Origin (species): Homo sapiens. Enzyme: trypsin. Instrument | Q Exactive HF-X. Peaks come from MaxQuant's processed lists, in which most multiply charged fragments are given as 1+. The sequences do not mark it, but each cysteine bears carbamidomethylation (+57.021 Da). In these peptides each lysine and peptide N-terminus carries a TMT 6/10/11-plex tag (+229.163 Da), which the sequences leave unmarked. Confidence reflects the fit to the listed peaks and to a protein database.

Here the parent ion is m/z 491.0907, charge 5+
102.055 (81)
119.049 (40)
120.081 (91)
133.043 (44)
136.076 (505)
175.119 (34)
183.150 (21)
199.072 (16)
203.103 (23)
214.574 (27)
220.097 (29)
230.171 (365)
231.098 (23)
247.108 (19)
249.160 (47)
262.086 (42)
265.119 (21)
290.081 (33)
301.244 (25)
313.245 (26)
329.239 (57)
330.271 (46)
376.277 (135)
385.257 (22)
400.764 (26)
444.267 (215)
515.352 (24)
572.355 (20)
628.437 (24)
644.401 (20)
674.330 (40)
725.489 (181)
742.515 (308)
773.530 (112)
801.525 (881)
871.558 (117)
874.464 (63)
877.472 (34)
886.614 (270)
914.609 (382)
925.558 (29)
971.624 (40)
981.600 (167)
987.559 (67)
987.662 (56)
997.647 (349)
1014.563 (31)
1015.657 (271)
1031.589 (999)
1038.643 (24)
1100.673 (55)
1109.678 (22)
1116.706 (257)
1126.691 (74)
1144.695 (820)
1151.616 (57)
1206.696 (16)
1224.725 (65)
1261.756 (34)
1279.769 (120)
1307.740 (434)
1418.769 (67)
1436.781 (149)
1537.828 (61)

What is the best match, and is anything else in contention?
VDKITEYLCEPLRK, very strong, 99%

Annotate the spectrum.
376.277 → y1
742.515 → y4
871.558 → y5
1031.589 → y6
1436.781 → y9
1537.828 → y10
329.239 → b1
444.267 → b2
801.525 → b3
914.609 → b4
1015.657 → b5
1144.695 → b6
515.352 → y2-NH3
628.437 → y3-NH3
725.489 → y4-NH3
1014.563 → y6-NH3
1418.769 → y9-H2O
997.647 → b5-H2O
1126.691 → b6-H2O
301.244 → a1
773.530 → a3
886.614 → a4
987.662 → a5
1116.706 → a6
203.103 → int TE-CO
231.098 → int TE
262.086 → int CE-CO
290.081 → int CE
102.055 → E immonium
133.043 → C(cam) immonium
136.076 → Y immonium
230.171 → cleaved tag

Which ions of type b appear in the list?
b1, b2, b3, b4, b5 and b6.

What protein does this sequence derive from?
AP-1 complex subunit beta-1 (AP1B1, Q10567), residues 115 to 128 (other genes whose proteins hold it: 1).

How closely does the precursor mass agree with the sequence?
The expected m/z is 491.0908, making the error -0.2 ppm.